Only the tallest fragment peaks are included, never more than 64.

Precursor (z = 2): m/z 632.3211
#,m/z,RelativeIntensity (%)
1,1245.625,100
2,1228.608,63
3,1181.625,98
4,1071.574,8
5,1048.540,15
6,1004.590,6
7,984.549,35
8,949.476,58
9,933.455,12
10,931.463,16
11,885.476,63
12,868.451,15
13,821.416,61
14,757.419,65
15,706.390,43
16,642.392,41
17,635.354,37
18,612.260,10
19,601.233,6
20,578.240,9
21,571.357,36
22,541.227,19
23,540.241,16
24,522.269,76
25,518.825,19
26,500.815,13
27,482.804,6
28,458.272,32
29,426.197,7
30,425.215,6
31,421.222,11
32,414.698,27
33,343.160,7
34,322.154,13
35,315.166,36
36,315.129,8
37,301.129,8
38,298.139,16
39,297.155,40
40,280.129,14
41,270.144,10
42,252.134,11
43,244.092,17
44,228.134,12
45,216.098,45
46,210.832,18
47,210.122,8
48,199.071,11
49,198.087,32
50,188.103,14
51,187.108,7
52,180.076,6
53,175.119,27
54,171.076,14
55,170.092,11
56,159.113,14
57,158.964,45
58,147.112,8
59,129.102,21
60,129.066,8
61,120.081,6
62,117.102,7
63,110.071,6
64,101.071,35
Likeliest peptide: QSVQDAITVM[Oxidation]R (confidence 99%)
PTMs: oxidation on M10
Formula: C51H90N16O19S
Monoisotopic mass: 1262.6289 Da
Mass error: -1.0 ppm
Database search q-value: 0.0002
Source protein: DUF1512 domain-containing protein (NVIE_007830, A0A060HP75)
Protein positions: 342-352
Interpreted peaks: 101.071 -> a1 | 159.113 -> internal SV-CO | 175.119 -> y1 | 187.108 -> internal SV | 188.103 -> a2 | 198.087 -> b2-H2O | 199.071 -> b2-NH3 | 216.098 -> b2 | 228.134 -> internal VQ | 244.092 -> internal QD | 297.155 -> b3-H2O | 298.139 -> b3-NH3 | 315.129 -> internal QDA | 315.166 -> b3 | 322.154 -> y2 | 343.160 -> internal VQD | 421.222 -> y3 | 425.215 -> b4-H2O | 426.197 -> b4-NH3 | 458.272 -> y4-CH4SO | 522.269 -> y4 | 540.241 -> b5-H2O | 541.227 -> b5-NH3 | 571.357 -> y5-CH4SO | 612.260 -> b6-NH3 | 635.354 -> y5 | 642.392 -> y6-CH4SO | 706.390 -> y6 | 757.419 -> y7-CH4SO | 821.416 -> y7 | 885.476 -> y8-CH4SO | 931.463 -> y8-H2O | 949.476 -> y8 | 984.549 -> y9-CH4SO | 1048.540 -> y9 | 1071.574 -> y10-CH4SO

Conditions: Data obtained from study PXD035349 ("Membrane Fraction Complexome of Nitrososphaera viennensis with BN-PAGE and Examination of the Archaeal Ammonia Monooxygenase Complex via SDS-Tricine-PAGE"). The origin of the sample is Nitrososphaera viennensis EN76. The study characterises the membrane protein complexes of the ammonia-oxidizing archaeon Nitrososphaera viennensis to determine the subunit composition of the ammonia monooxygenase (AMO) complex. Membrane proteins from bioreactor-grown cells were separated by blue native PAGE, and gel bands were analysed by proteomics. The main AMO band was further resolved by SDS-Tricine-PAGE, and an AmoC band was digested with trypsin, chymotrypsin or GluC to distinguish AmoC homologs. Protease used: trypsin. Acquisition instrument: Q Exactive HF. Where isotope peaks gave a fragment's charge, it was converted to its singly charged m/z.